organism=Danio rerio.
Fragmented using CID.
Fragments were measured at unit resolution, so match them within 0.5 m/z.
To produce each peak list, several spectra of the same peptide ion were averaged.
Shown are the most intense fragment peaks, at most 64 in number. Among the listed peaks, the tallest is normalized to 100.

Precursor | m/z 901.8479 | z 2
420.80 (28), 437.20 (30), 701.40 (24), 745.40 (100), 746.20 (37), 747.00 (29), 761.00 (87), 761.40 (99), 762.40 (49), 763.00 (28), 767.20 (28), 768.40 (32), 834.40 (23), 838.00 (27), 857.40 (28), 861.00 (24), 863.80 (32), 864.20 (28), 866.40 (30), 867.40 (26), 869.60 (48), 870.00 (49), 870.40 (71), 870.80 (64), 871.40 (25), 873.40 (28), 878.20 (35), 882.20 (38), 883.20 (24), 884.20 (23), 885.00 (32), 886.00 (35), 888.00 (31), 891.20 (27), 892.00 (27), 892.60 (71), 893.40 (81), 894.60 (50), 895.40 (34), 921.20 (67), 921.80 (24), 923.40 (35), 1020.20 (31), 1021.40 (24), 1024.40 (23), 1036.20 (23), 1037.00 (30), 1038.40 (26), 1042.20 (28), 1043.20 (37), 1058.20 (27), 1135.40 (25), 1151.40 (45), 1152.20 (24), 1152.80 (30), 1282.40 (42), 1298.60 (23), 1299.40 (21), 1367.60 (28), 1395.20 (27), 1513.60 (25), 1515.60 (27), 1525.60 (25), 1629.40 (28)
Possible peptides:
  MM[Oxidation]ELMDDC[Carbamidomethyl]PNLM[Oxidation]DR (65%)
  M[Oxidation]MELMDDC[Carbamidomethyl]PNLM[Oxidation]DR (25%)
  MMELM[Oxidation]DDC[Carbamidomethyl]PNLM[Oxidation]DR (5%)
The fragments leave the site open.
Interpreted peaks for the first candidate: y3 = 437.20, y6 = 761.40, y6 iso1 = 762.40, y12++ = 763.00, b6 = 767.20, b7-H2O = 864.20, b7 = 882.20, b7 iso1 = 883.20, parent-H2O++ = 892.60, y7 = 921.20, y8 = 1036.20, b8 = 1042.20, y9 = 1151.40, y10 = 1282.40, b12 = 1513.60